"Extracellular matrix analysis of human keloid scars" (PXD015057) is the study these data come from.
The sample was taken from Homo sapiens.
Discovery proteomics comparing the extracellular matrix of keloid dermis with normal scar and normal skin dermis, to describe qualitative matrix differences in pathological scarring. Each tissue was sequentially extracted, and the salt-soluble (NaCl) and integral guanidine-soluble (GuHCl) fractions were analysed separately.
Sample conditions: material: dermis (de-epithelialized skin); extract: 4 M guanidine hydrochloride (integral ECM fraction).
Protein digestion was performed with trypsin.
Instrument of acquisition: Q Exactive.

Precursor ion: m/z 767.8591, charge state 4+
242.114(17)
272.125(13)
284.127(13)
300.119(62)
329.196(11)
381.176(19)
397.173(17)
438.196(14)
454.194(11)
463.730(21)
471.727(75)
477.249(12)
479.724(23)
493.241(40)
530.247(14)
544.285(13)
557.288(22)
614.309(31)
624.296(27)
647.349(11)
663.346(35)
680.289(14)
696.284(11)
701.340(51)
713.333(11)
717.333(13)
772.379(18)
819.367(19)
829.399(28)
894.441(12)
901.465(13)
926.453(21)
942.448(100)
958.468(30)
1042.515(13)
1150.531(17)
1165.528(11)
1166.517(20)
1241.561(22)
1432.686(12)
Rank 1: GLP[Oxidation]GPPGAPGPQGFQGPP[Oxidation]GEP[Oxidation]GEP[Oxidation]GASGPMGPR, probability 0.15; alternatively GLPGPP[Oxidation]GAPGPQGFQGPP[Oxidation]GEP[Oxidation]GEP[Oxidation]GASGPMGPR, probability 0.15; alternatively GLPGPPGAP[Oxidation]GPQGFQGPP[Oxidation]GEP[Oxidation]GEP[Oxidation]GASGPMGPR, probability 0.05
What each peak is (best match):
m/z 242.11: int(P[Oxidation]GA)
m/z 300.12: int(P[Oxidation]GE)
m/z 329.20: y3+
m/z 397.17: int(PP[Oxidation]GE)
m/z 471.73: y10++
m/z 477.25: int(PPGAPG)
m/z 493.24: int(P[Oxidation]GPPGA)
m/z 557.29: y5+
m/z 614.31: y6+
m/z 663.35: b8+
m/z 701.34: y7+
m/z 772.38: y8+
m/z 819.37: y17++
m/z 829.40: y9+
m/z 942.45: y10+
m/z 1241.56: y13+